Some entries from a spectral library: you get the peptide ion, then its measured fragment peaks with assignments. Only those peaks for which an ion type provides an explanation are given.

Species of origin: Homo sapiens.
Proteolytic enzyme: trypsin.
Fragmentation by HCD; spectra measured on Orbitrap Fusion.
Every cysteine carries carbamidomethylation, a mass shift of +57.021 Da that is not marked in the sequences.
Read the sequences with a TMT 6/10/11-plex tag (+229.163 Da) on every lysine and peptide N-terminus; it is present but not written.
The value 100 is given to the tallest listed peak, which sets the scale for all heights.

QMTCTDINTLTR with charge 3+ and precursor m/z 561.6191
104.053 10 Imm-M
133.043 23 Imm-C(cam)
175.119 15 y_1+
216.098 5 NT internal
217.082 7 TD internal
230.170 8 intact tag
259.140 7 y_2-NH3+
262.086 3 TC internal
276.167 11 y_2+
330.234 5 a_1+
358.229 47 b_1+
359.102 4 CTD-H2O internal
372.224 3 y_3-NH3+
377.112 5 CTD internal
389.251 16 y_3+
461.275 5 a_2+
472.288 3 y_4-H2O+
489.270 52 b_2+
490.302 28 y_4+
572.307 25 b_3-H2O+
586.333 16 y_5-H2O+
587.315 18 y_5-NH3+
590.317 59 b_3+
604.342 100 y_5+
699.416 4 y_6-H2O+
700.401 7 y_6-NH3+
717.426 45 y_6+
722.354 8 a_4+
750.349 21 b_4+
814.443 4 y_7-H2O+
815.429 7 y_7-NH3+
832.454 35 y_7+
851.396 5 b_5+
915.492 4 y_8-H2O+
916.482 4 y_8-NH3+
933.501 26 y_8+
948.411 3 b_6-H2O+
966.423 65 b_6+
1079.509 4 b_7+
1093.532 6 y_9+
ID confidence: 99%

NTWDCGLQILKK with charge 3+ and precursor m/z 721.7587
101.071 10 Imm-Q
230.170 100 intact tag
344.213 39 b_1+
376.276 85 y_1+
423.812 19 y_3++
445.260 30 b_2+
480.355 20 y_4++
544.384 24 y_5++
600.925 9 y_6++
629.440 11 y_7++
631.342 16 b_3+
709.454 75 y_8++
715.754 28 precursor-H2O+++
716.085 65 precursor-NH3+++
733.534 42 y_2+
746.367 86 b_4+
766.966 21 y_9++
767.467 22 y_9++ isotope
846.618 48 y_3+
860.003 29 y_10++
894.499 28 b_11++
906.402 14 b_5+
910.530 35 y_11++
959.703 26 y_4+
963.420 53 b_6+
1048.508 9 a_7+
1076.501 26 b_7+
1087.759 18 y_5+
1204.562 29 b_8+
1317.648 11 b_9+
1318.647 12 b_9+ isotope
1430.724 10 b_10+
ID confidence: 99%

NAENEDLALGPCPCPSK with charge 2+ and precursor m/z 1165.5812
230.096 4 PC-CO internal
230.170 34 intact tag
258.091 6 PC internal
316.218 4 a_1+
344.213 14 b_1+
376.275 22 y_1+
387.255 7 a_2+
415.250 11 b_2+
516.298 4 a_3+
544.293 20 b_3+
560.360 66 y_3+
658.335 16 b_4+
720.392 6 y_4+
759.382 6 a_5+
787.379 18 b_5+
817.444 79 y_5+
884.396 4 b_6-H2O+
885.377 5 b_6-NH3+
902.405 93 b_6+
977.478 9 y_6+
987.494 7 a_7+
998.464 3 b_7-NH3+
1015.490 50 b_7+
1058.532 9 a_8+
1068.513 5 b_8-H2O+
1069.495 7 b_8-NH3+
1074.527 46 y_7+
1086.526 85 b_8+
1113.535 3 y_8-H2O+
1131.548 100 y_8+
1156.574 15 precursor-H2O++
1157.070 29 precursor-NH3++
1171.617 8 a_9+
1182.587 5 b_9-NH3+
1199.610 62 b_9+
1239.601 4 b_10-NH3+
1244.632 37 y_9+
1256.632 33 b_10+
1315.669 28 y_10+
1428.757 18 y_11+
1485.724 5 a_12+
1513.716 12 b_12+
1543.783 8 y_12+
1672.823 4 y_13+
1770.808 6 b_14+
1786.865 6 y_14+
1915.898 3 y_15+
ID confidence: 99%

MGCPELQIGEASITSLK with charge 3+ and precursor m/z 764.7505
101.071 4 Imm-Q
102.055 4 Imm-E
187.071 9 GE internal
199.108 3 PE-CO internal
227.103 10 PE internal
230.170 13 intact tag
242.150 11 LQ internal
258.108 4 GEA internal
300.155 8 IGE internal
340.187 3 PEL internal
345.139 3 GEAS internal
371.192 4 ELQ internal
376.275 49 y_1+
468.244 5 PELQ internal
489.359 33 y_2+
550.266 4 a_3+
576.391 44 y_3+
578.262 41 b_3+
659.431 3 y_4-H2O+
677.439 100 y_4+
776.361 4 a_5+
790.525 22 y_5+
804.358 69 b_5+
859.541 4 y_6-H2O+
877.556 33 y_6+
889.446 6 a_6+
917.442 39 b_6+
948.592 12 y_7+
1017.502 6 a_7+
1027.491 3 b_7-H2O+
1045.500 75 b_7+
1077.636 4 y_8+
1116.648 4 y_9-H2O+
1134.656 20 y_9+
1158.585 19 b_8+
1215.607 7 b_9+
1247.741 5 y_10+
1344.645 8 b_10+
1415.674 3 b_11+
1416.680 3 b_11+ isotope
1484.705 8 b_12-H2O+
1502.723 3 b_12+
ID confidence: 99%

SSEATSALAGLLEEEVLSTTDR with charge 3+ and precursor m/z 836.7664
175.119 34 y_1+
230.170 32 intact tag
242.150 20 LAG internal
243.134 21 LE internal
259.092 15 EE internal
492.243 18 y_4+
579.273 97 y_5+
692.358 45 y_6+
705.359 17 b_5+
774.382 30 b_6-H2O+
791.428 41 y_7+
792.385 20 b_6+
863.424 100 b_7+
920.468 43 y_8+
976.521 30 b_8+
1047.548 34 b_9+
1049.506 53 y_9+
1104.570 78 b_10+
1160.536 18 y_10-H2O+
1178.554 94 y_10+
1217.657 45 b_11+
1291.634 51 y_11+
1461.747 23 y_13+
1532.780 16 y_14+
ID confidence: 99%

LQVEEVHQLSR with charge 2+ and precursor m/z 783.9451
110.071 18 Imm-H
175.119 39 y_1+
230.170 89 intact tag
262.151 11 y_2+
266.125 8 HQ internal
315.259 35 a_1+
343.254 75 b_1+
375.234 8 y_3+
443.319 6 a_2+
471.313 61 b_2+
486.267 6 y_4-NH3+
503.293 14 y_4+
532.801 29 b_7++
542.388 10 a_3+
570.382 23 b_3+
596.830 64 b_8++
623.328 11 y_5-NH3+
640.353 25 y_5+
653.372 23 b_9++
687.885 8 b_10-H2O++
696.890 12 b_10++
699.425 31 b_4+
739.422 34 y_6+
774.939 48 precursor-H2O++
775.435 100 precursor-NH3++
800.471 9 a_5+
828.467 66 b_5+
868.463 39 y_7+
899.543 9 a_6+
927.536 68 b_6+
997.506 53 y_8+
1064.596 29 b_7+
1096.575 60 y_9+
1192.650 15 b_8+
1206.625 15 y_10-H2O+
1207.608 28 y_10-NH3+
1224.633 93 y_10+
1305.729 6 b_9+
1374.754 11 b_10-H2O+
ID confidence: 99%